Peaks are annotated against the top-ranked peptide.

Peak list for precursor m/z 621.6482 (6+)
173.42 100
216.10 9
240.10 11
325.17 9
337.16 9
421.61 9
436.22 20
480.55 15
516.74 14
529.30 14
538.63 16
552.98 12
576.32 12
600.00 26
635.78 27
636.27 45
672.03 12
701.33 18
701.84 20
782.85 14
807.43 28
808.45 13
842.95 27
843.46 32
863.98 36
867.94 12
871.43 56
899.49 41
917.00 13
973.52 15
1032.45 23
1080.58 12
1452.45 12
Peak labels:
871.43: y7
436.22: y7²⁺
1032.45: y8 +C(cm)
701.33: y11²⁺ +LQQ
782.85: y12²⁺ +Y
807.43: b14²⁺
538.63: b14³⁺
863.98: b15²⁺ +I
576.32: b15³⁺
899.49: b16²⁺ +A
600.00: b16³⁺
1080.58: b19²⁺ +FSQ
635.78: y10-H2O²⁺
636.27: y10-NH3²⁺
337.16: b6-NH3²⁺
216.10: internal-SQ
Peptide candidates:
1) FKDLGEEHFKGLVLIAFSQYLQQC(cm)PFDEHVK selected as M+1 60%
Measured neutral mass: 3723.846 Da (M+1 peak)

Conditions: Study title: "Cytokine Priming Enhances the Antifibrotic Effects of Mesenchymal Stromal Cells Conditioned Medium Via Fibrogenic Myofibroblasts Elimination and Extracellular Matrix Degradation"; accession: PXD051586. The sample analysed here came from Homo sapiens. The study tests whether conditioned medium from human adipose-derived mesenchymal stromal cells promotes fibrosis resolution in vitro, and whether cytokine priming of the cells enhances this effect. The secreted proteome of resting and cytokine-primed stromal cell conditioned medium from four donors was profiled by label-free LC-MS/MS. enzyme=trypsin. Instrument for these spectra: Orbitrap Fusion.